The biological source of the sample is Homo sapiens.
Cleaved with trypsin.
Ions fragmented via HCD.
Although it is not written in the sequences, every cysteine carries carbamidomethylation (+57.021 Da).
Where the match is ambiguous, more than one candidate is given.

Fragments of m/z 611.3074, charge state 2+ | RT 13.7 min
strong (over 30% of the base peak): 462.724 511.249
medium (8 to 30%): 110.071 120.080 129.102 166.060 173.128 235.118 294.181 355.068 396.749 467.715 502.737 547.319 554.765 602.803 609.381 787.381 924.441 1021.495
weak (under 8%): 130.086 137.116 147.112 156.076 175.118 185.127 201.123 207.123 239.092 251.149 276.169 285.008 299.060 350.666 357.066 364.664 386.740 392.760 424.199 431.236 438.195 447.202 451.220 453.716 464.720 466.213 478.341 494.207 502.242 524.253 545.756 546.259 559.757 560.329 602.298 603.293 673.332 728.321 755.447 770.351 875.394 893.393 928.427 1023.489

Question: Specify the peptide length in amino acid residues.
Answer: Residues: 10.

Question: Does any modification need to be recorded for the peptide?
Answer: No, none.

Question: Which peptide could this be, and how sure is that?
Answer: ISPHNNQHFK (high)

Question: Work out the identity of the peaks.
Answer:
mz,ion
147.112,y1
294.181,y2
431.236,y3
673.332,y5
787.381,y6
924.441,y7
462.724,y7^2+
1021.495,y8
511.249,y8^2+
554.765,y9^2+
201.123,b2
928.427,b8
464.720,b8^2+
129.102,y1-18
130.086,y1-17
276.169,y2-18
770.351,y6-17
502.737,y8-17^2+
545.756,y9-18^2+
173.128,a2
602.298,prec-18^2+
207.123,internal PH-28
235.118,internal PH
494.207,internal HNNQ
728.321,internal PHNNQH
110.071,H immonium
120.080,F immonium

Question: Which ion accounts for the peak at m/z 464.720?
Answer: m/z 464.720, ion b8^2+, the first 8 residues (ISPHNNQH), charge 2+.